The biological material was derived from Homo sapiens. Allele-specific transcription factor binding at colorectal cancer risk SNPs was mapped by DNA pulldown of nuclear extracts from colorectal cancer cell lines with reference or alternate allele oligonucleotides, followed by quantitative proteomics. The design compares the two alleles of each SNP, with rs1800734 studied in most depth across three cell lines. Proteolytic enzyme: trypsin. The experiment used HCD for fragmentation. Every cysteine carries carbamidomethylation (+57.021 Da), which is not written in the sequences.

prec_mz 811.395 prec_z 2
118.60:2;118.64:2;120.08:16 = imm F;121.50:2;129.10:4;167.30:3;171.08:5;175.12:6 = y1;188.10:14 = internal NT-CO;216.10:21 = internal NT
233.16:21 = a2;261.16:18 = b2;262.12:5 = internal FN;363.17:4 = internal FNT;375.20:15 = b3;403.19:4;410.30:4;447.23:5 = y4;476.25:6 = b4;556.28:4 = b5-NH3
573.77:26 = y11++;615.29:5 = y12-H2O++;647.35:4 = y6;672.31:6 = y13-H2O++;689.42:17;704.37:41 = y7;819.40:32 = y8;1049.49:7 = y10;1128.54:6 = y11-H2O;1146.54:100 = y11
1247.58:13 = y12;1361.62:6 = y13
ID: LFNTPTEN(deam)GSLGQSR - firm
Matched intensity: 90%; Protein's organism: Homo sapiens